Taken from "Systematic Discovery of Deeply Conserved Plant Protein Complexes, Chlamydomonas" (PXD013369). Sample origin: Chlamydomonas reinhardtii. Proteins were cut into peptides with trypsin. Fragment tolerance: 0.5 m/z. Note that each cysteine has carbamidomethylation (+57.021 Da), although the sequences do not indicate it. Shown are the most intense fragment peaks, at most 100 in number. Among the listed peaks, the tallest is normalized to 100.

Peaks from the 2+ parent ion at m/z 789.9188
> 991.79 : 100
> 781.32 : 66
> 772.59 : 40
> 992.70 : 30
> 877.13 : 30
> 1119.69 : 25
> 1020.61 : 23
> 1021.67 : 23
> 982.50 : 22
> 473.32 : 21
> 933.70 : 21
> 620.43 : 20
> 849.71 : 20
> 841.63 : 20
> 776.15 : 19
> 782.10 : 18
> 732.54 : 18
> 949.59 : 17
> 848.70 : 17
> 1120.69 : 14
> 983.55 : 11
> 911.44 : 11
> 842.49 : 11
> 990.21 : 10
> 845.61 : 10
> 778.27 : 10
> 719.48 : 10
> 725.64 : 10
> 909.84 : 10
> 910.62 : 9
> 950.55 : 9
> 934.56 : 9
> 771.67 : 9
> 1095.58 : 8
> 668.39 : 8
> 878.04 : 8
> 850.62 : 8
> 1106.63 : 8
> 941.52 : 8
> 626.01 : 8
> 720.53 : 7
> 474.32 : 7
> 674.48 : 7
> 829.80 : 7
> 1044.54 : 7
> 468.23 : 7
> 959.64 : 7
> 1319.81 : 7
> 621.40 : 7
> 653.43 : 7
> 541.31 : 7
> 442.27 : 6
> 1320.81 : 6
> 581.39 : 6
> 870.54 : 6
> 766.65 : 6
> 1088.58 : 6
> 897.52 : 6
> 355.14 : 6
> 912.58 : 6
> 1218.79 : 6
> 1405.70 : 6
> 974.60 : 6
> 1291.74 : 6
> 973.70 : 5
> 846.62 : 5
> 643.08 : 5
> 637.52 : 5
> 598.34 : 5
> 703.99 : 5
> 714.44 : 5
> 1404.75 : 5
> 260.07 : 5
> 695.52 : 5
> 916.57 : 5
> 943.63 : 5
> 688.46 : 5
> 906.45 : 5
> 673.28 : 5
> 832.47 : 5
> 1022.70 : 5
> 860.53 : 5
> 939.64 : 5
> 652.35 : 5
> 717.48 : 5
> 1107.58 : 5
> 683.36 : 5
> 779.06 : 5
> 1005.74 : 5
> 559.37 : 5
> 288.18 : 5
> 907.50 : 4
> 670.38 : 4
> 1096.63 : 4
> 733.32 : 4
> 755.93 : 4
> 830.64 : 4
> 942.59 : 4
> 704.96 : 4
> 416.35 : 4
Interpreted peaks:
b2	260.07
y2	288.18
y3	416.35
b4-H2O	442.27
y4	473.32
y4 M+1	474.32
b5-H2O	541.31
b5	559.37
y5	620.43
y5 M+1	621.40
b7-NH3	714.44
y6	719.48
precursor-H2O²⁺	781.32
a8	832.47
y7	848.70
b8	860.53
b9-H2O	941.52
y8	949.59
y8 M+1	950.55
b9	959.64
y9	1020.61
b10-H2O	1088.58
b10	1106.63
b10 M+1	1107.58
y10	1119.69
y10 M+1	1120.69
y11	1218.79
b12	1291.74
y12	1319.81
y12 M+1	1320.81
b13	1404.75
b13 M+1	1405.70
Best match: MQTVVATEVFGQIR
Probability correct: 99%
Also possible: n/a
Modifications: none
Elemental formula: C69H115N19O21S
Calculated monoisotopic mass: 1577.8236 Da
Precursor error: -0.3 ppm
Share of listed intensity explained: 33%
Bonds covered: 12 of 13
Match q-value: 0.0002
Organism: Chlamydomonas reinhardtii
Observed mass: 1577.823 Da
Order not fixed by the main ion series: M1-Q2